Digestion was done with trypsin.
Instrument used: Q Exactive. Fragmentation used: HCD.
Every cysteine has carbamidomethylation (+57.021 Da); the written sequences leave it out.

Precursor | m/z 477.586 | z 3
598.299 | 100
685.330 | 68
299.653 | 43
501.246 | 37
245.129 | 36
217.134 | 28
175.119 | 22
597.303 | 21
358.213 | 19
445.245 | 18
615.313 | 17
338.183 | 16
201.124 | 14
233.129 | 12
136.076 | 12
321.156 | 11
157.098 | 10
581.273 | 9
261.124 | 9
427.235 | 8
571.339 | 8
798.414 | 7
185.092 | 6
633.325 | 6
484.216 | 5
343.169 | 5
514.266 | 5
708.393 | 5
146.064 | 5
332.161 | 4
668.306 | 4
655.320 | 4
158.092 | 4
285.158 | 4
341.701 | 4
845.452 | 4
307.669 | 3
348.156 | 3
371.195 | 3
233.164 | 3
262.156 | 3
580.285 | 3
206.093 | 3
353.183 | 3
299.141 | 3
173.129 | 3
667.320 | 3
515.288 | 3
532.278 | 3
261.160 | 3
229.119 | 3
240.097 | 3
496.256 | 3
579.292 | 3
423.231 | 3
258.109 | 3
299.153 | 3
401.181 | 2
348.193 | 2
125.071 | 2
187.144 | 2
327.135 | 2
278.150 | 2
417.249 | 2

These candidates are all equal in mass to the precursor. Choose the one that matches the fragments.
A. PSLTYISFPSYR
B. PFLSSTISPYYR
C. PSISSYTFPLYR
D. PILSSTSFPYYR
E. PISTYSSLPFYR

The answer is B. Number of matched b and y ions: 3 for A, 13 for B, 4 for C, 5 for D and 3 for E.

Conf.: confident
Assignments: 175.119 -> y(1), 338.183 -> y(2), 501.246 -> y(3), 598.299 -> y(4), 299.653 -> y(4)++, 685.330 -> y(5), 343.169 -> y(5)++, 798.414 -> y(6), 245.129 -> b(2), 358.213 -> b(3), 445.245 -> b(4), 532.278 -> b(5), 633.325 -> b(6), 158.092 -> y(1)-NH3, 321.156 -> y(2)-NH3, 484.216 -> y(3)-NH3, 580.285 -> y(4)-H2O, 581.273 -> y(4)-NH3, 667.320 -> y(5)-H2O, 668.306 -> y(5)-NH3, 427.235 -> b(4)-H2O, 514.266 -> b(5)-H2O, 615.313 -> b(6)-H2O, 217.134 -> a(2), 417.249 -> a(4), 157.098 -> int. SP-CO, 173.129 -> int. LS-CO, 185.092 -> int. SP, 201.124 -> int. LS, 233.129 -> int. PY-CO, 233.164 -> int. FL-CO, 261.124 -> int. PY, 261.160 -> int. FL, 299.141 -> int. YY-CO, 327.135 -> int. YY, 348.156 -> int. SPY, 348.193 -> int. FLS, 136.076 -> imm. Y